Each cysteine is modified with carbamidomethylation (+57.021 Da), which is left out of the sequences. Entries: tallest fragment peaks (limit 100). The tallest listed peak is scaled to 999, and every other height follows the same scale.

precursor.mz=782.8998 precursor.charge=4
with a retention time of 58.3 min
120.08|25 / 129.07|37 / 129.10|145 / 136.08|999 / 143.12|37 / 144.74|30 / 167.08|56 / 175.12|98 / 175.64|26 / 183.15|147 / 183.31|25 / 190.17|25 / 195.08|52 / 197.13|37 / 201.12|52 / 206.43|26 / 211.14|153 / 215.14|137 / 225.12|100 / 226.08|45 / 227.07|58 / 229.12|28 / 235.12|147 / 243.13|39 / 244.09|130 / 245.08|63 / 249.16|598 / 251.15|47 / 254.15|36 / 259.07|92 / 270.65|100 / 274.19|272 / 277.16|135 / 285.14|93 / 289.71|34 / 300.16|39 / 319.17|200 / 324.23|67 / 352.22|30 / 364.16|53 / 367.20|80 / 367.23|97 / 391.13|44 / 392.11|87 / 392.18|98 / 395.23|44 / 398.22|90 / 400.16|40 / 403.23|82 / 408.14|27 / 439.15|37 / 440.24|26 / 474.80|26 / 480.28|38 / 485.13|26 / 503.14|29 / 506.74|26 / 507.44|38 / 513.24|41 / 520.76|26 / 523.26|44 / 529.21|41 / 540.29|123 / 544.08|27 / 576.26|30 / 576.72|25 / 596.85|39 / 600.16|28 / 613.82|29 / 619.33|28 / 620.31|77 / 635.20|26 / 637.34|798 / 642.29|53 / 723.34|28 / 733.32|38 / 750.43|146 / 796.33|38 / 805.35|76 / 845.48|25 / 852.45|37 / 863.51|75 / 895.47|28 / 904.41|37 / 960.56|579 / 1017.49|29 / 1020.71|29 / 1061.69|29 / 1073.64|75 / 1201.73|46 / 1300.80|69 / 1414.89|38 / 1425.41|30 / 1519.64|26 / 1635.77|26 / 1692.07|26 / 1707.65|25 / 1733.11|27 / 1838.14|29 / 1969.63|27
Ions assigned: 175.12 is y1; 274.19 is y2; 403.23 is y3; 540.29 is y4; 270.65 is y4++; 637.34 is y5; 319.17 is y5++; 750.43 is y6; 863.51 is y7; 960.56 is y8; 1073.64 is y9; 1201.73 is y10; 1300.80 is y11; 277.16 is b2; 392.18 is b3; 523.26 is y4-NH3; 619.33 is y5-H2O; 620.31 is y5-NH3; 249.16 is a2; 183.15 is int. LP-CO; 201.12 is int. LD-CO; 211.14 is int. LP; 227.07 is int. ED-H2O; 229.12 is int. LD; 235.12 is int. PH; 244.09 is int. DQ; 245.08 is int. ED; 251.15 is int. HI; 285.14 is int. FH; 324.23 is int. LPL; 364.16 is int. PHE; 391.13 is int. DQM[+15.9949]; 392.11 is int. M[+15.9949]ED; 398.22 is int. FHI; 400.16 is int. DFH; 408.14 is int. YED; 513.24 is int. DFHI; 529.21 is int. EDFH; 120.08 is immonium F; 136.08 is immonium Y
Suggested sequence: YLDQM[+15.9949]EDLYEDFHIVKLPLLPHEVR
Certainty: firm
Mods: oxidation on M5 | Molecular formula: C144H218N34O42S | Intensity explained: 71% | Backbone bonds with an ion: 13 of 24 | Measured neutral mass: 3127.570 Da | Order not fixed by the main ion series: Y1-L2, Q4-I14

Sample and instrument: Sample origin: Homo sapiens. Experimental condition: clinical group: histologically normal; time: fetal; material: testis; extract: basic reversed-phase peptide fractionation; method: basic reversed-phase fractionation, LTQ Orbitrap Elite; fraction: 13. The proteins underwent trypsin digestion. How were the ions fragmented? By HCD.